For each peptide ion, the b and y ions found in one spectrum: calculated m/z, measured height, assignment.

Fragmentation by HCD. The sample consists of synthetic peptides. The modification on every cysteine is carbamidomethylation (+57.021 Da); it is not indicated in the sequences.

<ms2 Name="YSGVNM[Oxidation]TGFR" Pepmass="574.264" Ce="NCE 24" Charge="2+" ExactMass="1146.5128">
<Mz>175.119 251.103 308.124 322.187 371.171 407.193 420.705 449.216 480.257 492.732 521.235 627.292 668.271 741.335 769.319 840.403 897.425 973.408 984.457</Mz>
<abundance>8 55 16 5 15 24 4 41 26 53 4 16 4 100 2 10 77 1 26</abundance>
<label>"y1" "b2" "b3" "y2" "y6^2" "b4" "y7^2" "y8^2" "y4" "y9^2" "b5" "y5" "b6" "y6" "b7" "y7" "y8" "b9" "y9"</label>
</ms2>

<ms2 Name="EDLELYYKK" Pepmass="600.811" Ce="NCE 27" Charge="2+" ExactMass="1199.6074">
<Mz>147.113 245.077 275.208 358.161 422.234 438.271 478.776 487.203 536.290 600.288 714.419 763.351 843.461 926.414 956.545 1054.509 1071.572</Mz>
<abundance>34 62 29 22 7 42 72 18 29 11 100 9 83 3 46 5 12</abundance>
<label>"y1" "b2" "y2" "b3" "y6^2" "y3" "y7^2" "b4" "y8^2" "b5" "y5" "b6" "y6" "b7" "y7" "b8" "y8"</label>
</ms2>

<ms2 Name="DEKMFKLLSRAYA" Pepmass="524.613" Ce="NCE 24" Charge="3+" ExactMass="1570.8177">
<Mz>245.077 397.232 446.733 480.257 503.276 567.289 600.334 651.281 664.381 680.373 779.376 793.457</Mz>
<abundance>67 33 50 100 17 83 50 33 67 83 33 33</abundance>
<label>"b2" "y7^2" "b7^2" "y4" "b8^2" "y5" "y10^2" "b5" "y11^2" "y6" "b6" "y7"</label>
</ms2>

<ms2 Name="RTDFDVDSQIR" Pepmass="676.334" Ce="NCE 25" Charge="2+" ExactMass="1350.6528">
<Mz>175.119 258.156 373.183 503.294 520.251 532.736 618.321 635.278 717.389 734.347 832.416 849.374 979.484 1064.464 1094.511 1177.548 1195.559</Mz>
<abundance>20 3 42 100 2 3 4 53 48 6 3 89 38 15 6 15 10</abundance>
<label>"y1" "b2" "b3" "y4" "b4" "b9^2" "y5" "b5" "y6" "b6" "y7" "b7" "y8" "b9" "y9" "b10" "y10"</label>
</ms2>

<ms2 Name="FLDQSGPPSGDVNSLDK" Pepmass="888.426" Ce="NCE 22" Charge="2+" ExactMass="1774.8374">
<Mz>147.113 261.160 262.140 375.224 376.187 462.256 504.245 516.254 564.780 576.299 591.277 593.291 636.807 648.299 675.367 700.836 745.352 758.350 790.394 814.892 842.404 847.416 929.436 934.448 986.458 1031.500 1101.485 1128.553 1185.575 1200.553 1272.607 1314.596 1400.665 1401.628 1514.712 1515.692 1629.739</Mz>
<abundance>8 14 17 6 12 11 23 3 16 15 33 3 5 36 8 18 5 39 4 6 2 15 6 7 2 16 4 100 66 6 37 4 4 4 4 10 5</abundance>
<label>"y1" "b2" "y2" "y3" "b3" "y4" "b4" "y10^2" "y11^2" "y5" "b5" "y12^2" "y13^2" "b6" "y6" "y14^2" "b7" "y15^2" "y7" "y16^2" "b8" "y8" "b9" "y9" "b10" "y10" "b11" "y11" "y12" "b12" "y13" "b13" "y14" "b14" "b15" "y15" "b16"</label>
</ms2>

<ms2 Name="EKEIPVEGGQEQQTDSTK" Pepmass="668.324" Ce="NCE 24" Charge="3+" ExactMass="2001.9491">
<Mz>147.113 248.160 258.145 299.166 335.193 340.167 387.187 404.196 413.221 441.732 450.219 468.717 470.243 500.271 532.746 534.272 551.267 561.257 589.768 597.324 598.793 654.289 662.823 679.326 696.393 703.823 726.852 752.350 777.376 807.384 808.892 825.435 834.889 873.413 878.405 882.457 936.427 939.478 1064.485 1067.537 1121.507 1178.528 1196.579 1307.571</Mz>
<abundance>2 4 5 1 7 2 4 3 4 1 7 5 1 37 6 6 14 4 19 2 9 14 7 17 9 5 6 100 3 21 3 12 3 2 2 4 18 3 2 4 1 7 3 2</abundance>
<label>"y1" "y2" "b2" "b5^2" "y3" "y6^2" "b3" "y7^2" "b7^2" "b8^2" "y4" "y8^2" "b9^2" "b4" "y9^2" "b10^2" "y5" "y10^2" "y11^2" "b5" "b11^2" "y12^2" "b12^2" "y6" "b6" "y13^2" "b13^2" "y14^2" "b14^2" "y7" "y15^2" "b7" "b15^2" "y16^2" "b16^2" "b8" "y8" "b9" "y9" "b10" "y10" "y11" "b11" "y12"</label>
</ms2>

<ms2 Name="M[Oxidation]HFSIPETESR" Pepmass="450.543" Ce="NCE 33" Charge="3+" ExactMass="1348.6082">
<Mz>175.119 246.624 262.151 285.102 359.672 391.194 432.170 492.241 519.202 621.284 632.286 718.337</Mz>
<abundance>42 2 44 58 61 22 47 100 43 67 20 59</abundance>
<label>"y1" "y4^2" "y2" "b2" "y6^2" "y3" "b3" "y4" "b4" "y5" "b5" "y6"</label>
</ms2>

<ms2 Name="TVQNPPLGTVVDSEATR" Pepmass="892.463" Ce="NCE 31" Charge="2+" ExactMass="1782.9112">
<Mz>175.119 201.123 329.182 347.204 443.225 563.278 622.828 671.354 678.305 777.374 876.442 977.490 1034.511 1147.595 1244.648 1341.701 1437.722 1455.744</Mz>
<abundance>3 5 6 3 4 16 8 100 4 8 5 5 21 4 34 50 1 13</abundance>
<label>"y1" "b2" "b3" "y3" "b4" "y5" "y12^2" "y13^2" "y6" "y7" "y8" "y9" "y10" "y11" "y12" "y13" "b14" "y14"</label>
</ms2>

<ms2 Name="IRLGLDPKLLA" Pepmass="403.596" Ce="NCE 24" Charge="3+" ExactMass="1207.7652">
<Mz>203.139 220.653 270.192 271.189 277.195 328.703 334.708 383.277 440.298 444.318 447.282 503.824 541.371 548.348 553.382 560.366 656.398 668.409 765.462 893.557</Mz>
<abundance>6 2 15 50 6 5 46 11 51 7 11 65 100 4 52 52 11 88 5 7</abundance>
<label>"y2" "b4^2" "b2" "y5^2" "b5^2" "y6^2" "b6^2" "b3" "b4" "y4" "b8^2" "b9^2" "y5" "y10^2" "b5" "b10^2" "y6" "b6" "b7" "b8"</label>
</ms2>

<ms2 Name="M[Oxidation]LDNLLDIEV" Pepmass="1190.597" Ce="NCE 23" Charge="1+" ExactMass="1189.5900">
<Mz>490.197 588.324 603.281 716.365 831.392 944.476 1073.518</Mz>
<abundance>8 3 43 39 63 100 57</abundance>
<label>"b4" "y5" "b5" "b6" "b7" "b8" "b9"</label>
</ms2>

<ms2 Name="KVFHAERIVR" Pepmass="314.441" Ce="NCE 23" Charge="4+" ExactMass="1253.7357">
<Mz>175.119 248.489 256.653 272.190 274.187 294.175 336.711 343.198 372.230 375.239 376.221 387.271 440.759 514.293</Mz>
<abundance>4 1 3 4 3 29 15 37 100 1 82 2 73 43</abundance>
<label>"y1" "y6^3" "b4^2" "y4^2" "y2" "y7^3" "y5^2" "y8^3" "y6^2" "b3" "y9^3" "y3" "y7^2" "y8^2"</label>
</ms2>